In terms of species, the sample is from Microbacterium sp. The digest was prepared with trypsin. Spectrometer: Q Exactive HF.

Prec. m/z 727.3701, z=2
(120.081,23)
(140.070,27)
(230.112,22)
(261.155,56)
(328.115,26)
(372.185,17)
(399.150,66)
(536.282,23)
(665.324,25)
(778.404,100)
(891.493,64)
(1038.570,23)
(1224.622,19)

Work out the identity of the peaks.
| m/z | ion |
|---|---|
| 261.16 | y3 +GGK |
| 536.28 | y5 +FQ |
| 665.32 | y6 +E |
| 778.40 | y7 +L |
| 891.49 | y8 +I |
| 1038.57 | y9 +F |
| 1224.62 | y11 +DA |
| 230.11 | b2 +QT |
| 372.19 | y4-NH3 |
| 328.12 | b3-NH3 |
| 399.15 | b4-NH3 |
| 120.08 | F immonium |

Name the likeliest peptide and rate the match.
QTDAFILEFQGGK
Chance of being right: 99%

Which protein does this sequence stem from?
F0F1 ATP synthase subunit alpha (atpA, A0ACD4B1R8, Microbacterium maritypicum), residues 503 to 515.